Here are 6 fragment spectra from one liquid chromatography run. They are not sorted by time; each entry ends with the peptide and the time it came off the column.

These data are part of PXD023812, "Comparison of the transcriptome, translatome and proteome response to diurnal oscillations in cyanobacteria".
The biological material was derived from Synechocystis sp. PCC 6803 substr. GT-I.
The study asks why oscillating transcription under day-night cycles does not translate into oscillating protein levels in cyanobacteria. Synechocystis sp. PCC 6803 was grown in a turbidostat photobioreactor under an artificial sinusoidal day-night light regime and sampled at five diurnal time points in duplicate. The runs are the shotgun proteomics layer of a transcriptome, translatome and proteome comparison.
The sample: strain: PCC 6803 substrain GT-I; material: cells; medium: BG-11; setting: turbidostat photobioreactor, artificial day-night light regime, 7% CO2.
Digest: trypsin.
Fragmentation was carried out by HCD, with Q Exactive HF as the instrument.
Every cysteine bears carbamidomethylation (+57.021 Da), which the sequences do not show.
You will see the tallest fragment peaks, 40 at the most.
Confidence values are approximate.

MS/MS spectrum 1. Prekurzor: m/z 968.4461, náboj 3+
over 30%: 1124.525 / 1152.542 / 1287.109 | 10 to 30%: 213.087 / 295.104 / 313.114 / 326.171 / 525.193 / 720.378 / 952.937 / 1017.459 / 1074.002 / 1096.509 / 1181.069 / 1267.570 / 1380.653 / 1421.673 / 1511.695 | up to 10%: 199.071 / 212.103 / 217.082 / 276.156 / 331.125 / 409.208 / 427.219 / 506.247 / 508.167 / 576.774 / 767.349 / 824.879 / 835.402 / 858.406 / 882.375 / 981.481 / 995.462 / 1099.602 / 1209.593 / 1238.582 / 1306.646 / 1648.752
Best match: ESNPDLTIEANAHMIDPGYDTLTEEK
Conf.: 0.99
Explained peaks:
  276.156 y2
  506.247 y4
  720.378 y6
  835.402 y7
  1152.542 y10
  576.774 y10^2
  1267.570 y11
  1380.653 y12
  1511.695 y13
  1648.752 y14
  824.879 y14^2
  952.937 y17^2
  1017.459 y18^2
  1074.002 y19^2
  1124.525 y20^2
  1181.069 y21^2
  1238.582 y22^2
  1287.109 y23^2
  858.406 y23^3
  217.082 b2
  331.125 b3
  199.071 b2-18
  313.114 b3-18
  525.193 b5-18
  212.103 int NP
  213.087 int PD
  326.171 int PDL
  427.219 int PDLT
RT: 48.4 min

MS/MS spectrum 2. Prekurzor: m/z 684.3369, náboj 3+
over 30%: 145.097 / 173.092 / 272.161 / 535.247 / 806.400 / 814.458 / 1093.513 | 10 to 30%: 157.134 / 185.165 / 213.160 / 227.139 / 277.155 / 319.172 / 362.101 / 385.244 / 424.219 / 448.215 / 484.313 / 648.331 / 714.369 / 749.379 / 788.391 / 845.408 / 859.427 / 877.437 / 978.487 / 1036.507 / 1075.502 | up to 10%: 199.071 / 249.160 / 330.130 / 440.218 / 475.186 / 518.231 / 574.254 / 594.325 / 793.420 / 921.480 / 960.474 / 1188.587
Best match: TAVLVDDMIDTAGTLSEGSR
Conf.: 0.99
Explained peaks:
  319.172 y3
  448.215 y4
  535.247 y5
  648.331 y6
  749.379 y7
  806.400 y8
  877.437 y9
  978.487 y10
  1093.513 y11
  173.092 b2
  272.161 b3
  385.244 b4
  484.313 b5
  714.369 b7
  845.408 b8
  788.391 y8-18
  859.427 y9-18
  960.474 y10-18
  1075.502 y11-18
  1188.587 y12-18
  145.097 a2
  185.165 int VL-28
  213.160 int VL
  330.130 int VDD
  362.101 int DDM
  475.186 int DDMI
RT: 57.1 min

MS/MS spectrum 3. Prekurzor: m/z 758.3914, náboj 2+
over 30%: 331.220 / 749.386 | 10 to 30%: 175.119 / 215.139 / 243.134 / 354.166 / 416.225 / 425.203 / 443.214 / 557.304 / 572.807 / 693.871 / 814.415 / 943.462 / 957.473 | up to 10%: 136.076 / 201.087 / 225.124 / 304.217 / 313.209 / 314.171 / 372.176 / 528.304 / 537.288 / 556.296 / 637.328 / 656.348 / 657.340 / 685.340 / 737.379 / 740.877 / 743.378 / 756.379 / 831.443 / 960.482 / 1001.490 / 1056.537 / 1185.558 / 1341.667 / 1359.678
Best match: ELEALEASGGIDRR
Conf.: 0.99
Explained peaks:
  175.119 y1
  331.220 y2
  831.443 y8
  416.225 y8^2
  960.482 y9
  537.288 y10^2
  572.807 y11^2
  637.328 y12^2
  693.871 y13^2
  243.134 b2
  372.176 b3
  443.214 b4
  556.296 b5
  685.340 b6
  756.379 b7
  1185.558 b12
  1341.667 b13
  313.209 y2-18
  656.348 y6-17
  743.378 y7-17
  814.415 y8-17
  943.462 y9-17
  1056.537 y10-17
  225.124 b2-18
  354.166 b3-18
  425.203 b4-18
  215.139 a2
  528.304 a5
  749.386 parent-18^2
  201.087 int EA
  314.171 int LEA
RT: 32.3 min

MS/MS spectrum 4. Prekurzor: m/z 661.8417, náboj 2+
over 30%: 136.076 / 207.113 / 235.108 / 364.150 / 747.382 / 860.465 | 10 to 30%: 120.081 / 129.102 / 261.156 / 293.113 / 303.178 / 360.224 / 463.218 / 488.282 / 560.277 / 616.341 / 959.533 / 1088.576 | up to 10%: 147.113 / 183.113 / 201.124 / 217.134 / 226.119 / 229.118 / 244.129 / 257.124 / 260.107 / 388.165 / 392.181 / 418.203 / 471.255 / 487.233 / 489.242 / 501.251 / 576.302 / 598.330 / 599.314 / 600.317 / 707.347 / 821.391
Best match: AYEVLMQQVNK
Conf.: 0.99
Explained peaks:
  147.113 y1
  261.156 y2
  360.224 y3
  488.282 y4
  616.341 y5
  747.382 y6
  860.465 y7
  959.533 y8
  1088.576 y9
  235.108 b2
  364.150 b3
  463.218 b4
  576.302 b5
  707.347 b6
  129.102 y1-18
  244.129 y2-17
  471.255 y4-17
  599.314 y5-17
  207.113 a2
  201.124 int EV-28
  229.118 int EV
  257.124 int QQ
  260.107 int MQ
  293.113 int YE
  388.165 int MQQ
  392.181 int YEV
  487.233 int MQQV
  501.251 int LMQQ
  136.076 immonium Y
RT: 37.3 min

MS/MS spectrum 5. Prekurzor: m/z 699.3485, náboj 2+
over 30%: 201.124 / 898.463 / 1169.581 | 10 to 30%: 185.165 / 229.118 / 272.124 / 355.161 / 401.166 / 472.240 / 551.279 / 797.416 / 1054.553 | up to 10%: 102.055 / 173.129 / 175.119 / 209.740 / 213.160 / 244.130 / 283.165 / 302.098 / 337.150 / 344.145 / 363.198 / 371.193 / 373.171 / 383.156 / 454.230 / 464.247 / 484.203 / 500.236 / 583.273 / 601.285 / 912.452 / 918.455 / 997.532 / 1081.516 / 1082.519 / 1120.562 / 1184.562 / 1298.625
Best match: VEDGVTVFSTSTR
Conf.: 0.99
Explained peaks:
  175.119 y1
  363.198 y3
  464.247 y4
  551.279 y5
  797.416 y7
  898.463 y8
  997.532 y9
  1054.553 y10
  1169.581 y11
  1298.625 y12
  229.118 b2
  344.145 b3
  401.166 b4
  500.236 b5
  601.285 b6
  383.156 b4-18
  583.273 b6-18
  201.124 a2
  373.171 a4
  472.240 a5
  272.124 int DGV
  302.098 int EDG
  102.055 immonium E
RT: 37.2 min

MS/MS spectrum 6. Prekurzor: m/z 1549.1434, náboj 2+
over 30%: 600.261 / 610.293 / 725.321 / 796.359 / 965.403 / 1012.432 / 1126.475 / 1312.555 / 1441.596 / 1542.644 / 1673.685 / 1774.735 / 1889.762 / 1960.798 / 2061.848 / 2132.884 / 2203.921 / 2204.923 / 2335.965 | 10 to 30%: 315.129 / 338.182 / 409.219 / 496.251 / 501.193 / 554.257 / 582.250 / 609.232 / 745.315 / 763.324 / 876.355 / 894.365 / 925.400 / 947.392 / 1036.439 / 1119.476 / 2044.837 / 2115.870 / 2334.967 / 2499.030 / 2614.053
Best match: VGEAGADYMAATADTMTEWNSEADNSAYR
Conf.: 0.98
Explained peaks:
  338.182 y2
  409.219 y3
  496.251 y4
  610.293 y5
  725.321 y6
  796.359 y7
  925.400 y8
  1012.432 y9
  1126.475 y10
  1312.555 y11
  1441.596 y12
  1542.644 y13
  1673.685 y14
  1774.735 y15
  1889.762 y16
  1960.798 y17
  2061.848 y18
  2132.884 y19
  2203.921 y20
  2334.967 y21
  600.261 b7
  763.324 b8
  894.365 b9
  965.403 b10
  1036.439 b11
  2115.870 y19-17
  582.250 b7-18
  745.315 b8-18
  876.355 b9-18
  947.392 b10-18
  1119.476 b12-18
  315.129 int GEAG
  2204.923 y20 M+1
  2335.965 y21 M+1
RT: 54.0 min